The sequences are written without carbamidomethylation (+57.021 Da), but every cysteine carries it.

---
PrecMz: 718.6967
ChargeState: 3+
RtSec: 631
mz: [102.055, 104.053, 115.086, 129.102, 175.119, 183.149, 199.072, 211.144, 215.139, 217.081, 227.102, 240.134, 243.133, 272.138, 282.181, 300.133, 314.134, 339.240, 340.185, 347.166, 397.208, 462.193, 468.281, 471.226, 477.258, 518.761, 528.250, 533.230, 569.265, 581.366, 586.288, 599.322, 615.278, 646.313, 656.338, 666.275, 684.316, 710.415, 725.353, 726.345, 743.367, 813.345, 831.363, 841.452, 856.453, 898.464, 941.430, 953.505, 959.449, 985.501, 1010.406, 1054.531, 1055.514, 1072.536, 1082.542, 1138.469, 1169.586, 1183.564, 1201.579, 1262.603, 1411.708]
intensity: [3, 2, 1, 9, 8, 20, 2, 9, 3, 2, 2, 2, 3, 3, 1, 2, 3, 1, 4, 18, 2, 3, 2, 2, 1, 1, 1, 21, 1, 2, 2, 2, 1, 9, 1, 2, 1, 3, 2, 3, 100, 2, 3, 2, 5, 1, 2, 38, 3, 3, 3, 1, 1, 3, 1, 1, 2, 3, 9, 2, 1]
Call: LEKPIEMGSSEPLPIADGDR (firm)
Mods: none | Chemical formula: C92H152N24O33S | Share of listed intensity explained: 89% | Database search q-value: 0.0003 | Order taken from the database: L1-E2, K3-P4, G18-D19
Annotated peaks: 175.119 = y1, 347.166 = y3, 462.193 = y4, 533.230 = y5, 646.313 = y6, 743.367 = y7, 856.453 = y8, 953.505 = y9, 477.258 = y9^2, 1082.542 = y10, 1169.586 = y11, 243.133 = b2, 468.281 = b4, 581.366 = b5, 710.415 = b6, 841.452 = b7, 898.464 = b8, 985.501 = b9, 1072.536 = b10, 1201.579 = b11, 1411.708 = b13, 272.138 = y2-18, 725.353 = y7-18, 726.345 = y7-17, 282.181 = b5-18^2, 1054.531 = b10-18, 1055.514 = b10-17, 528.250 = b10-17^2, 1183.564 = b11-18, 215.139 = a2, 183.149 = int PI-28, 199.072 = int SE-18, 211.144 = int PI, 217.081 = int SE, 227.102 = int EP, 314.134 = int SEP, 339.240 = int KPI, 340.185 = int PIE, 397.208 = int PIAD, 471.226 = int PIEM, 615.278 = int PIEMGS, 102.055 = imm. E, 104.053 = imm. M

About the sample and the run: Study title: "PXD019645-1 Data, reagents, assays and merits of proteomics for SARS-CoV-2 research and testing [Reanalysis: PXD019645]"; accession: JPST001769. Enzyme used for proteolysis: trypsin. MS instrument: Orbitrap Fusion Lumos.